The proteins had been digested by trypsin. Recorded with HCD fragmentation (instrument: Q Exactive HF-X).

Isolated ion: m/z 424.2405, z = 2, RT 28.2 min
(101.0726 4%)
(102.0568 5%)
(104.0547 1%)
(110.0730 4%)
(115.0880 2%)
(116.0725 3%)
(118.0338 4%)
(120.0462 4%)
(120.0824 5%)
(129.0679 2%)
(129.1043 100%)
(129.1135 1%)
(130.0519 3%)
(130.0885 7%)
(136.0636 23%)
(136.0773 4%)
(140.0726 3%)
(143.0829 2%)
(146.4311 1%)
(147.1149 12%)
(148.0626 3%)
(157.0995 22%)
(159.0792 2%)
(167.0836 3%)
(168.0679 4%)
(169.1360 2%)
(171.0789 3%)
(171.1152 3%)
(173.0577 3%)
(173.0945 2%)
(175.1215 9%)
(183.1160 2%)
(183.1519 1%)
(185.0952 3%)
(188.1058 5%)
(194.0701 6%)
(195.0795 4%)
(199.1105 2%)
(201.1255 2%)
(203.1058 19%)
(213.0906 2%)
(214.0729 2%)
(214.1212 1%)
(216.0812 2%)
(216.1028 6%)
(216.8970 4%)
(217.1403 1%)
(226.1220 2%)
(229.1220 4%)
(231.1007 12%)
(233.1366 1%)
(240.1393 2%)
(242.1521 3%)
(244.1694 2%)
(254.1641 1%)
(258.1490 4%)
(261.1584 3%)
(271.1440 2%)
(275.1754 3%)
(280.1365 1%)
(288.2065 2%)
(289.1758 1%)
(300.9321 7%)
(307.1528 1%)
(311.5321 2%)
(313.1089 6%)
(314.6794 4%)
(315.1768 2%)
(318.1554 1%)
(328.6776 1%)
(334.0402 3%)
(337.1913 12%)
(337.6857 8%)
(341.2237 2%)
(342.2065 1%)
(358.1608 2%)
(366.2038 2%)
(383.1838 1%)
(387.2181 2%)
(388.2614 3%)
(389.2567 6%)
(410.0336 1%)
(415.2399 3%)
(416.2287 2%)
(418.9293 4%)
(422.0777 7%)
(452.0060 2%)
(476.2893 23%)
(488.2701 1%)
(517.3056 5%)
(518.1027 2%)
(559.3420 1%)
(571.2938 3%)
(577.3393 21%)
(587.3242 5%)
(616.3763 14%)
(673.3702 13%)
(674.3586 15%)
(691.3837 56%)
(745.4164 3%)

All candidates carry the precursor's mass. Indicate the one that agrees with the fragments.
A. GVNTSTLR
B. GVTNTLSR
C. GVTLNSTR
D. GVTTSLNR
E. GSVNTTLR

Selected: A, GVNTSTLR. Matches among the b and y ions: 8 for A, 5 for B, 4 for C, 4 for D and 3 for E.

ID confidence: near certain, 99%
Labelled peaks: 129.1043 [a2] | 691.3837 [y6] | 476.2893 [y4] | 157.0995 [b2] | 577.3393 [y5] | 674.3586 [y6-NH3] | 673.3702 [y6-H2O] | 337.1913 [y6-H2O²⁺] | 175.1215 [y1] | 337.6857 [y6-NH3²⁺] | 389.2567 [y3] | 216.1028 [int NT] | 188.1058 [int NT-CO] | 415.2399 [parent-H2O²⁺] | 288.2065 [y2] | 271.1440 [b3] | 387.2181 [y7-NH3²⁺] | 289.1758 [y5²⁺] | 214.1212 [int VN]